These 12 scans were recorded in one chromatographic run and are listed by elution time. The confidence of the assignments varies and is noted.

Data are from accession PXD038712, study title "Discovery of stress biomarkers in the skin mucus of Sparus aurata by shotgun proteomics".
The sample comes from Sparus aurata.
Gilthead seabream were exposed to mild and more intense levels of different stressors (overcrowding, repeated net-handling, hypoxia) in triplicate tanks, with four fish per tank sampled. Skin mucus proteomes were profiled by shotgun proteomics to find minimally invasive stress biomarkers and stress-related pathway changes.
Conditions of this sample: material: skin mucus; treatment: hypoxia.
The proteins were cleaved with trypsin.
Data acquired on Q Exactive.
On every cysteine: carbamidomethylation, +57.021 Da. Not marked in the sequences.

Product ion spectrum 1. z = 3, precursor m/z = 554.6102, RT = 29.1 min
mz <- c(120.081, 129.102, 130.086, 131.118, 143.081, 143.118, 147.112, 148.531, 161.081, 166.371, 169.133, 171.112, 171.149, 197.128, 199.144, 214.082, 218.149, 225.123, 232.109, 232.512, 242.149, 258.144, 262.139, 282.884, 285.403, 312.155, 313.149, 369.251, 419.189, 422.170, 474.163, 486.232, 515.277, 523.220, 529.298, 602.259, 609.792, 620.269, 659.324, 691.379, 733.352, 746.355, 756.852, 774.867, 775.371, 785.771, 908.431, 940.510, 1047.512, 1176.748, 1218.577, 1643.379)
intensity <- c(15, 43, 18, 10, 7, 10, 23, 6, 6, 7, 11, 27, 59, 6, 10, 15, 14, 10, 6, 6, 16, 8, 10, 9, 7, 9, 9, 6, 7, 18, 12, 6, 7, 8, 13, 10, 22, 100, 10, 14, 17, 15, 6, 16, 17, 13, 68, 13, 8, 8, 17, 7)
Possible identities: {"IGSSVGNADKLPTCDK": 0.99}
PTMs: only the fixed ones
Peak annotations: [(129.102, "y1-H2O"), (130.086, "y1-NH3"), (143.118, "a2"), (147.112, "y1"), (171.112, "b2"), (258.144, "b3"), (262.139, "y2"), (422.170, "y3"), (474.163, "PTCD internal"), (523.220, "y4"), (602.259, "y5-H2O"), (609.792, "y11++"), (620.269, "y5"), (659.324, "y12++"), (733.352, "y6"), (746.355, "y14++"), (774.867, "y15++"), (775.371, "y15++ M+1"), (1047.512, "y9"), (1218.577, "y11")]

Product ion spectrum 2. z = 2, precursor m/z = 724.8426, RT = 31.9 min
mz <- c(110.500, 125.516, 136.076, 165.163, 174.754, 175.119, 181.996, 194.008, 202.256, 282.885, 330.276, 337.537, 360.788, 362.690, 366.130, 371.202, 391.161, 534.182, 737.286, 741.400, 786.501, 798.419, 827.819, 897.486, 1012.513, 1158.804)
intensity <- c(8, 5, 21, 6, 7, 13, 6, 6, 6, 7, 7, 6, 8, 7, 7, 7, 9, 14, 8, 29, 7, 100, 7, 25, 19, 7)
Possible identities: {"EGSYDVGPQNQVR": 0.90}
PTMs: none
Peak annotations: [(136.076, "Y immonium"), (175.119, "y1"), (362.690, "y6-NH3++"), (366.130, "SYD internal"), (371.202, "y6++"), (534.182, "b5-H2O"), (741.400, "y6"), (798.419, "y7"), (897.486, "y8"), (1012.513, "y9")]

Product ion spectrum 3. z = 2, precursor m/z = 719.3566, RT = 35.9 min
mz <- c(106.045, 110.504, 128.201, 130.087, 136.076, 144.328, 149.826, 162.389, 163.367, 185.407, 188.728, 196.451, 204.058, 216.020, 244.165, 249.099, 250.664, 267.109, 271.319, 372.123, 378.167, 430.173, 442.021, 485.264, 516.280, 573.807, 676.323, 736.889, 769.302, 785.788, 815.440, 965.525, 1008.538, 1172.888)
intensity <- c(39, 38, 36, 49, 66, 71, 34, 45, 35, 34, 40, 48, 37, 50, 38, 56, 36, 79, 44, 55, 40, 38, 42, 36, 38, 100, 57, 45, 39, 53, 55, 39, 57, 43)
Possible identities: {"EHYPTGVSTVYGK": 0.60}
Peak annotations: [(130.087, "y1-NH3"), (136.076, "Y immonium"), (249.099, "b2-H2O"), (267.109, "b2"), (430.173, "b3"), (1008.538, "y10")]

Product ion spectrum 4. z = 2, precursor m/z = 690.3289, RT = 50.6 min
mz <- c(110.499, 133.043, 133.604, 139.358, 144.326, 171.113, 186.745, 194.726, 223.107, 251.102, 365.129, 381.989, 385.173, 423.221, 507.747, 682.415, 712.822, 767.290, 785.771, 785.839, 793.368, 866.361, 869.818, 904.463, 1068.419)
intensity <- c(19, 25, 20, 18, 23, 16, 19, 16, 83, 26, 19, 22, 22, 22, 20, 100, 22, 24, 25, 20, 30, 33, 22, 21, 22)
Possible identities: {"SYTGECPPVELK": 0.60}
Peak annotations: [(133.043, "C(cam) immonium"), (223.107, "a2"), (251.102, "b2"), (423.221, "PPVE internal"), (682.415, "y6")]

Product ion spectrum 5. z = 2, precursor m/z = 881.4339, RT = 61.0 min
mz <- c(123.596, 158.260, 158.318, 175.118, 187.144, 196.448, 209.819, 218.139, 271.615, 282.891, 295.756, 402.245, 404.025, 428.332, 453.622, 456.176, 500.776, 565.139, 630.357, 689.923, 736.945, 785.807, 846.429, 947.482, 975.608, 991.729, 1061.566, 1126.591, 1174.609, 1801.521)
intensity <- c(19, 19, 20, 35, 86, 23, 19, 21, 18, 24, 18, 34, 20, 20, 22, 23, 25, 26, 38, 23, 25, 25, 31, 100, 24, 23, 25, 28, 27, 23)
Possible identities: {"TIDSGNNLTTDDIVQR": 0.90}
PTMs: none
Peak annotations: [(175.118, "y1"), (187.144, "a2"), (402.245, "y3"), (630.357, "y5"), (846.429, "y7"), (947.482, "y8"), (1174.609, "y10")]

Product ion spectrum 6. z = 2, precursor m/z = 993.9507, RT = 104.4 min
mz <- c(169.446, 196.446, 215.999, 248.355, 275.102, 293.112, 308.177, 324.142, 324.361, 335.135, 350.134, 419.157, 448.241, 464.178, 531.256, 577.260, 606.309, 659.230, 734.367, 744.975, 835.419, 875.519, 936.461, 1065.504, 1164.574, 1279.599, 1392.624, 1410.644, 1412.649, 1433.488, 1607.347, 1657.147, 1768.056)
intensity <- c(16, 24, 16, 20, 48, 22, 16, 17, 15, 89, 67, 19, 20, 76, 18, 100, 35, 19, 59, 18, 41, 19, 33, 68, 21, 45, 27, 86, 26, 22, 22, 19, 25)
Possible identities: {"[Acetyl]-SYGNIMDVETTGASAETAK": 0.99}
PTMs: acetylation on the N-terminus
Peak annotations: [(275.102, "b2-H2O"), (293.112, "b2"), (335.135, "YGN internal"), (350.134, "b3"), (448.241, "y4"), (464.178, "b4"), (577.260, "b5"), (606.309, "y6"), (734.367, "y8"), (835.419, "y9"), (936.461, "y10"), (1065.504, "y11"), (1164.574, "y12"), (1279.599, "y13"), (1392.624, "y14-H2O"), (1410.644, "y14")]

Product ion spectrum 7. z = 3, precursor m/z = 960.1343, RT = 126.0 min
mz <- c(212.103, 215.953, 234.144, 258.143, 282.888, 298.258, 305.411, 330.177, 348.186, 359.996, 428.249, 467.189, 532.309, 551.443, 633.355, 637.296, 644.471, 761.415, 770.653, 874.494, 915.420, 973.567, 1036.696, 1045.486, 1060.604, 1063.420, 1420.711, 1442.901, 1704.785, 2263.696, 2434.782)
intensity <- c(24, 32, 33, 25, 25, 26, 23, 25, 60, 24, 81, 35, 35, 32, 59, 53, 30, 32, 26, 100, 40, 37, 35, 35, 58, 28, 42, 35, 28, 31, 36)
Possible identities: {"YYGTVAPYPNFNASSDASVLQTAINSK": 0.90}
PTMs: none
Peak annotations: [(212.103, "PN internal"), (234.144, "y2"), (258.143, "y5-NH3++"), (330.177, "y3-H2O"), (348.186, "y3"), (428.249, "SVLQ internal"), (467.189, "b4-H2O"), (532.309, "y5"), (633.355, "y6"), (637.296, "b6-H2O"), (761.415, "y7"), (874.494, "y8"), (915.420, "b8"), (973.567, "y9"), (1060.604, "y10"), (1420.711, "y14")]

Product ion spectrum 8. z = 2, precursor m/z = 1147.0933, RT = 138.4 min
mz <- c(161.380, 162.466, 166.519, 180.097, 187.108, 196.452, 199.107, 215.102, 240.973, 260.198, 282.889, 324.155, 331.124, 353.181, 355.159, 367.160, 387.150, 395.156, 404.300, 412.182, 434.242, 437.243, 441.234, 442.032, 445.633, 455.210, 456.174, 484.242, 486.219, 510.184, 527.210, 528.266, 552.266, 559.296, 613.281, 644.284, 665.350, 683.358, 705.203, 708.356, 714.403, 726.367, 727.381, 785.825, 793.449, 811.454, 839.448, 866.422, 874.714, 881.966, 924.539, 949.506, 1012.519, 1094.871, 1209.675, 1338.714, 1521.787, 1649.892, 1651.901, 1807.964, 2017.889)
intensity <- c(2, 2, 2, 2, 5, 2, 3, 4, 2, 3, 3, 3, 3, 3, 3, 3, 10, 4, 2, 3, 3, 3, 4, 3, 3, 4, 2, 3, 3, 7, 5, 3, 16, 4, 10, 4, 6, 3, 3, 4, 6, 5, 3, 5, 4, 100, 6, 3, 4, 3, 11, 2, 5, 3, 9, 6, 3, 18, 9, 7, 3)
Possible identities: {"GDVDVSAPTIEGDIIPPELDIK": 0.90}
PTMs: none
Peak annotations: [(187.108, "VS internal"), (199.107, "PT internal"), (215.102, "DV internal"), (260.198, "y2"), (324.155, "PPE internal"), (387.150, "b4"), (441.234, "PTIE internal"), (455.210, "PELD internal"), (486.219, "b5"), (552.266, "PPELD internal"), (613.281, "PTIEGD internal"), (644.284, "b7"), (665.350, "PPELDI internal"), (714.403, "y6"), (793.449, "y7-H2O"), (811.454, "y7"), (924.539, "y8"), (1209.675, "y11"), (1338.714, "y12"), (1649.892, "y15"), (1807.964, "y17")]

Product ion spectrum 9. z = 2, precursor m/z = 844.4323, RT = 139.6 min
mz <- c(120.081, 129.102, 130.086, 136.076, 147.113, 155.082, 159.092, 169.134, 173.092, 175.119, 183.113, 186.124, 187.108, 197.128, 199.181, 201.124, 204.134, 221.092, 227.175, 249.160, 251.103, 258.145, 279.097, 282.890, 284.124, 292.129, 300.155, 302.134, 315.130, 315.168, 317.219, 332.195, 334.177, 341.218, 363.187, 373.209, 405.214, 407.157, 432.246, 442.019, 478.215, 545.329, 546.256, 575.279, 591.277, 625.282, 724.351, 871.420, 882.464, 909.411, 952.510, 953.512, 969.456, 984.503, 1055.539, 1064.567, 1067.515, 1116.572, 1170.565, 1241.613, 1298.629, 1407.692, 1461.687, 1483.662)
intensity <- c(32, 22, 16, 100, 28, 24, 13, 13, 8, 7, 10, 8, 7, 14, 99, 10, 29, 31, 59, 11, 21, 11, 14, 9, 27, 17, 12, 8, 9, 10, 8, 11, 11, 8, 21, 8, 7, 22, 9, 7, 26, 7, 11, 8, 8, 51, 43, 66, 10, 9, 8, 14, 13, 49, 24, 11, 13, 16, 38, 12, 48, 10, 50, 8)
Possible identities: {"ILYGADALFVFDSEK": 0.99}
PTMs: none
Peak annotations: [(120.081, "F immonium"), (129.102, "y1-H2O"), (130.086, "y1-NH3"), (136.076, "Y immonium"), (147.113, "y1"), (199.181, "a2"), (221.092, "YG internal"), (227.175, "b2"), (258.145, "y2-H2O"), (292.129, "YGA internal"), (300.155, "DAL internal"), (315.130, "GADA internal"), (332.195, "ALF internal"), (334.177, "LYG internal"), (363.187, "y3"), (405.214, "LYGA internal"), (407.157, "YGAD internal"), (478.215, "y4"), (625.282, "y5"), (724.351, "y6"), (871.420, "y7"), (984.503, "y8"), (1055.539, "y9"), (1170.565, "y10"), (1241.613, "y11"), (1298.629, "y12"), (1461.687, "y13")]

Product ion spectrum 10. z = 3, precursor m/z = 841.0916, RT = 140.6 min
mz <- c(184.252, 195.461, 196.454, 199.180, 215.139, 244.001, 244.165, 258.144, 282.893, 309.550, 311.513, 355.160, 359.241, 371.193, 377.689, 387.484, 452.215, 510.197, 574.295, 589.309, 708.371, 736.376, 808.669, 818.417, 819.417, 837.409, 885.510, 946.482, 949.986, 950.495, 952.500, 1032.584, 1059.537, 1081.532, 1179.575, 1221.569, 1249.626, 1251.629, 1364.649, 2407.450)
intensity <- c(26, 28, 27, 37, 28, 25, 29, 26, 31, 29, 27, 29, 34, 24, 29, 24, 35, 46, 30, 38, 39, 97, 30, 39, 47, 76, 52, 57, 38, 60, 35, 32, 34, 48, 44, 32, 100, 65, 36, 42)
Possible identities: {"[Gln->pyro-Glu]-QLLHNFPPEQLTSSGAPFWSGPK": 0.90}
PTMs: cyclisation to pyroglutamate on the N-terminus
Peak annotations: [(244.165, "y2"), (355.160, "PEQ internal"), (371.193, "y4-NH3"), (452.215, "PPEQ internal"), (574.295, "y5"), (589.309, "b5"), (736.376, "b6"), (818.417, "y7"), (946.482, "y9"), (1059.537, "b9"), (1179.575, "b22-NH3++"), (1221.569, "y12")]
Looks chimeric with: EWDPAMLESFDIAR [z=2] - y3 359.241, y7 837.409, y8 950.495, y9 1081.532, y11 1249.626, y12 1364.649

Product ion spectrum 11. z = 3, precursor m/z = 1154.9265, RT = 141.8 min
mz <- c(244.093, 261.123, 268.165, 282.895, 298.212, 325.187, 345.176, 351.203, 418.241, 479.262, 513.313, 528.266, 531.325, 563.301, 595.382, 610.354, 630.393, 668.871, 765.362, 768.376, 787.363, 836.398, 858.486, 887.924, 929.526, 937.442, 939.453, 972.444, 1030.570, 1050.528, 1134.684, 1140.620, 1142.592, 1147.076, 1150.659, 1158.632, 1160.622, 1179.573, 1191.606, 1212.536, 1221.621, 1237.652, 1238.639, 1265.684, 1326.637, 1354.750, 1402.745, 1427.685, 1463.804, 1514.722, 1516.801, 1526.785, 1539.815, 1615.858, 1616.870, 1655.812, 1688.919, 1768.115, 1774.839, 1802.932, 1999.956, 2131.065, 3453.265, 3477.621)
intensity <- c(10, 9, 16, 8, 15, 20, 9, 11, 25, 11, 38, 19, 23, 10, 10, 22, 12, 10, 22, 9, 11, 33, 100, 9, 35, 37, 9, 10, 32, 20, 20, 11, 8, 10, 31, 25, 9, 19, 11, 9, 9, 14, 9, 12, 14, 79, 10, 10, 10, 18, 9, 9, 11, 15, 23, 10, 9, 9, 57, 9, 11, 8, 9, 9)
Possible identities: {"LLPGLTLQGQITNNPQPYSTFEITASDSIESK": 0.90}
PTMs: none
Peak annotations: [(268.165, "LPG internal"), (345.176, "y3-H2O"), (563.301, "y5"), (595.382, "b6"), (610.354, "PGLTLQ internal"), (765.362, "y7"), (836.398, "y8"), (887.924, "y16++"), (937.442, "y9"), (1050.528, "y10"), (1134.684, "b11"), (1179.573, "y11"), (1326.637, "y12"), (1427.685, "y13"), (1463.804, "b14"), (1514.722, "y14"), (1688.919, "b16"), (1774.839, "y16"), (1999.956, "y18")]

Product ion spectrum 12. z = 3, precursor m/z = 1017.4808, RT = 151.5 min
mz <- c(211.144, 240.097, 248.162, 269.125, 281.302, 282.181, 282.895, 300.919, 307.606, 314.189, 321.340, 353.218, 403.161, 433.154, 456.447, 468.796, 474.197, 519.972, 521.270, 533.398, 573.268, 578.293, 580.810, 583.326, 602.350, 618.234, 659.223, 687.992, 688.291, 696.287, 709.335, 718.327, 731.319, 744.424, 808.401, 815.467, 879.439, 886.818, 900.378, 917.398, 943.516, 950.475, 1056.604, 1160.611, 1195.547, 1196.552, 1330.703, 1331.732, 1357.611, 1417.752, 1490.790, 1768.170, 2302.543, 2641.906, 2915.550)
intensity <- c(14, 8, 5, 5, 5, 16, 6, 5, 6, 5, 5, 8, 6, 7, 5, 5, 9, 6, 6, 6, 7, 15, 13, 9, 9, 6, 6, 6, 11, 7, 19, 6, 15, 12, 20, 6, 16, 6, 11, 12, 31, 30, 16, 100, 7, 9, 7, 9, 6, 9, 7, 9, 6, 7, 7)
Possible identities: {"NASTEDLWDCLEQASGLPIAAVMGSWTK": 0.90}
PTMs: only the fixed ones
Peak annotations: [(211.144, "LP internal"), (248.162, "y2"), (282.181, "PIA internal"), (353.218, "PIAA internal"), (403.161, "CLE internal"), (433.154, "STED internal"), (521.270, "y4"), (578.293, "y5"), (580.810, "y11++"), (583.326, "PIAAVM internal"), (618.234, "b6"), (709.335, "y6"), (731.319, "b7"), (808.401, "y7"), (879.439, "y8"), (900.378, "b8-NH3"), (917.398, "b8"), (950.475, "y9"), (1160.611, "y11"), (1417.752, "y14")]